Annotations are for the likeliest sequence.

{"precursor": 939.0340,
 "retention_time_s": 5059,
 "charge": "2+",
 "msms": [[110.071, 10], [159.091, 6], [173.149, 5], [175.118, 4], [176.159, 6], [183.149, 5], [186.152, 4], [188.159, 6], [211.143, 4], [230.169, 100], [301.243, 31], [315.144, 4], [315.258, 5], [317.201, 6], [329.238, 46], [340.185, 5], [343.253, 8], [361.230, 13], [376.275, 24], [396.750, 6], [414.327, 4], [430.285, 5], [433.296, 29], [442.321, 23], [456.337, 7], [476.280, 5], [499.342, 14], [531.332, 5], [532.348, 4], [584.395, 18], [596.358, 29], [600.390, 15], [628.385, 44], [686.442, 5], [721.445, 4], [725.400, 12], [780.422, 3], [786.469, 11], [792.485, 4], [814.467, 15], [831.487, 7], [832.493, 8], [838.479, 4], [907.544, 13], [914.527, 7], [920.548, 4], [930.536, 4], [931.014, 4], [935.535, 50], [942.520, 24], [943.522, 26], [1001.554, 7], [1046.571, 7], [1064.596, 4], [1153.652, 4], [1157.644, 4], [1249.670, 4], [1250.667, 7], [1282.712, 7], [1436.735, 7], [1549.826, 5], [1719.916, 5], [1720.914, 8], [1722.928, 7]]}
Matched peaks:
- immonium W, 159.091
- int. PL-CO, 183.149
- int. PL, 211.143
- whole tag, 230.169
- a1+, 301.243
- int. WQ, 315.144
- b1+, 329.238
- int. PLE, 340.185
- y1+, 376.275
- a2+, 414.327
- y2+, 433.296
- b2+, 442.321
- b3+, 499.342
- y3+, 596.358
- a4+, 600.390
- b4+, 628.385
- y4+, 725.400
- a5+, 786.469
- b5+, 814.467
- y5+, 838.479
- a6+, 914.527
- y6+, 935.535
- b6+, 942.520
- b6+ M+1, 943.522
- y7-NH3+, 1046.571
- y8+, 1249.670
Proposed sequence: (+229.16)-VLGEWQPLEYGK(+229.16) - 95% or (+229.16)-VLGEWQPIEYGK(+229.16) - 5%
The I/L forms fit the peaks equally well.
Modified residues: a TMT 6/10/11-plex tag on the N-terminus and a TMT 6/10/11-plex tag on K12; Calculated mass: 1876.0500 Da; Share of listed intensity explained: 70%; Cleavages seen: 11 of 11; Cleavage: one end was not made by the enzyme

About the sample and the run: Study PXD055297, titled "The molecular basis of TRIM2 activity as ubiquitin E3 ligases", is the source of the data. Organisms in this study: Homo sapiens and Mus musculus. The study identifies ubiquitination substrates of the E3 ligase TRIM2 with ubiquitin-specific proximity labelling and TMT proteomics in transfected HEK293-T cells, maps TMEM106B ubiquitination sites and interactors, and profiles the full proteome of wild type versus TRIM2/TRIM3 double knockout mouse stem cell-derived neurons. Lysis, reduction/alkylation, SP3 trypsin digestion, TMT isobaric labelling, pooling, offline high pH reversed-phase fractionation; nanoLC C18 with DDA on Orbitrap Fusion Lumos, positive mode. Enzyme: trypsin. How were the ions fragmented? By HCD.